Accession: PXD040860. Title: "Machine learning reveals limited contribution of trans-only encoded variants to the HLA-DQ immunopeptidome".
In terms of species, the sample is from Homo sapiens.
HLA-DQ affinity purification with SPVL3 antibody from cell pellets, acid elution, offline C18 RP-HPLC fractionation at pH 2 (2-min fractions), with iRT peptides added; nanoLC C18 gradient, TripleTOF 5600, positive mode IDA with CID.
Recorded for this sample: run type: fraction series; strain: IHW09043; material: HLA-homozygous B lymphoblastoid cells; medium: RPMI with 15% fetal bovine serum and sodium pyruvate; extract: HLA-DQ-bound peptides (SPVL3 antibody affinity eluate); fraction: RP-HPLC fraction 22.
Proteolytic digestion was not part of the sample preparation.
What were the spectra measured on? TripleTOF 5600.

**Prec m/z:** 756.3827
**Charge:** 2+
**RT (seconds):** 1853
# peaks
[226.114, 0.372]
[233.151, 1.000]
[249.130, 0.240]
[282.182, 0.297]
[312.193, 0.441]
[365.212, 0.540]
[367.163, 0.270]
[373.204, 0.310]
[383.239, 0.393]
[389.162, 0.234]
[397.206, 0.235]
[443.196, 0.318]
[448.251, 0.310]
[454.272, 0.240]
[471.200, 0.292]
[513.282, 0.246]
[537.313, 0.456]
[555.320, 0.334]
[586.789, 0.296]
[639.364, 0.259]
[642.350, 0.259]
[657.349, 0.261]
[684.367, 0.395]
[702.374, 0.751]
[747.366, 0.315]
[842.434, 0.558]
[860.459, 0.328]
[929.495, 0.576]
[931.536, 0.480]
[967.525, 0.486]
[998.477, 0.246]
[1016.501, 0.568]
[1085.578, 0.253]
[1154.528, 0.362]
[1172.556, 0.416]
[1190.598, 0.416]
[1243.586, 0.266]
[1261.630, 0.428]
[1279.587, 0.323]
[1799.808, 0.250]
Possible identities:
1) TPLATAFGTSSSSATL | very likely
PTMs: none
Chemical formula: C65H106N16O25
Mass error: -0.4 ppm
Explained intensity: 47%
Bonds covered: 5 of 15
From protein: Neutral amino acid transporter B(0) (SLC1A5, Q15758)
Protein's organism: Homo sapiens
Neutral mass: 1510.751 Da
Stretches of unproven order: T1-L3, A4-A6, G8-T9, S10-A14, T15-L16
Peak annotations:
233.151,y(2)
282.182,internal PLA
312.193,b(3)
373.204,y(4)-H2O
454.272,internal PLATA
537.313,b(6)-H2O
555.320,b(6)
684.367,b(7)-H2O
702.374,b(7)
842.434,b(9)-H2O
860.459,b(9)
929.495,b(10)-H2O
1016.501,b(11)-H2O
1190.598,b(13)-H2O
1261.630,b(14)-H2O